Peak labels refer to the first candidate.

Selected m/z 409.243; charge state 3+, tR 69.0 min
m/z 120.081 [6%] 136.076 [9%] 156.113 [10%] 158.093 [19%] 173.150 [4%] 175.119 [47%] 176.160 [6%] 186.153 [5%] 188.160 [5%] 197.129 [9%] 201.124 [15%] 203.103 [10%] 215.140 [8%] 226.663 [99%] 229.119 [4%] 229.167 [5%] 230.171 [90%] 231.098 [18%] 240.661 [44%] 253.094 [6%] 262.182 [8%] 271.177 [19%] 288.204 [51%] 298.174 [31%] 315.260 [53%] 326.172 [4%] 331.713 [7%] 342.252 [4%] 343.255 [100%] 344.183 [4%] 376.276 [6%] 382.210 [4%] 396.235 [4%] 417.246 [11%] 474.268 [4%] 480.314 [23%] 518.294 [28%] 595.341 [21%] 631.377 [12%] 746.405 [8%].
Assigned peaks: y1 175.119, y2 288.204, y3 417.246, y4 518.294, y5 631.377, y6 746.405, b1 343.255, b2 480.314, b2++ 240.661, b3 595.341, b3++ 298.174, y1-NH3 158.093, y2-NH3 271.177, b5-H2O++ 396.235, a1 315.260, internal-LT-H2O 197.129, internal-DL-CO 201.124, internal-TE-CO 203.103, internal-LT 215.140, internal-DL 229.119, internal-TE 231.098, internal-HD 253.094, internal-LTE-H2O 326.172, internal-LTE 344.183, intact tag 230.171
Putative IDs:
  [TMT6plex]-IHDLTELR, probability 0.99
Mods: a TMT 6/10/11-plex tag on the N-terminus | Chemical formula: C51[13C]4H93N14[15N]O16 | Theoretical neutral mass: 1224.7029 Da | Explained intensity: 78% | Cleavages seen: 7 of 7 | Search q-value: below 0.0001 | Protein: WD repeat-containing protein 19 (Wdr19, Q3UGF1)

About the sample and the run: Material from Mus musculus was analysed. Experimental condition: material: spinal cord, Triton X-100 insoluble fraction; extract: 0.5% Triton X-100 insoluble fraction. The digestion used trypsin. Instrument used: Orbitrap Fusion Lumos.